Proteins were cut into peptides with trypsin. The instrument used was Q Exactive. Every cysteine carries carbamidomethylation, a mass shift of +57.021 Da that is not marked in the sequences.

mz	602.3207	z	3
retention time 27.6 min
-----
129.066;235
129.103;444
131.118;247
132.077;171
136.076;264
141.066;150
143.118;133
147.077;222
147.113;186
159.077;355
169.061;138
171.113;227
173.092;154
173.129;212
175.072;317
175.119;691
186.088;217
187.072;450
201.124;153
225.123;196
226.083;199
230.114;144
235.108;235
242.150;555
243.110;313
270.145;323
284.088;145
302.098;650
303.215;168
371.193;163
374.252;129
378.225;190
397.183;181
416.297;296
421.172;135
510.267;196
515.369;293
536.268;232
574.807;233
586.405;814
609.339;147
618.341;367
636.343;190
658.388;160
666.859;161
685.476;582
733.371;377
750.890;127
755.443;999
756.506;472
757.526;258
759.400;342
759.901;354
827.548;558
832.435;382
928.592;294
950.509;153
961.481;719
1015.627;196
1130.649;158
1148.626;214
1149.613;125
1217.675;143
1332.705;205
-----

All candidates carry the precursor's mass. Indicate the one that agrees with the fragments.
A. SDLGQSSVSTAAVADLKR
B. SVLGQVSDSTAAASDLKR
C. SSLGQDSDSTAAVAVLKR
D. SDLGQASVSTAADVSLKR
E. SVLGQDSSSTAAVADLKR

Answer: C, SSLGQDSDSTAAVAVLKR. Counting the matched b and y ions gives 6 for A, 3 for B, 17 for C, 3 for D and 3 for E.

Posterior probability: 0.99
What each peak is: 147.077 -> a2, 175.072 -> b2, 175.119 -> y1, 242.150 -> int AAV, 270.145 -> b3-H2O, 303.215 -> y2, 416.297 -> y3, 515.369 -> y4, 586.405 -> y5, 609.339 -> y12(2+), 666.859 -> y13(2+), 685.476 -> y6, 750.890 -> y15-NH3(2+), 756.506 -> y7, 759.400 -> y15(2+), 759.901 -> y15(2+) 13C, 827.548 -> y8, 928.592 -> y9, 1015.627 -> y10, 1130.649 -> y11, 1217.675 -> y12, 1332.705 -> y13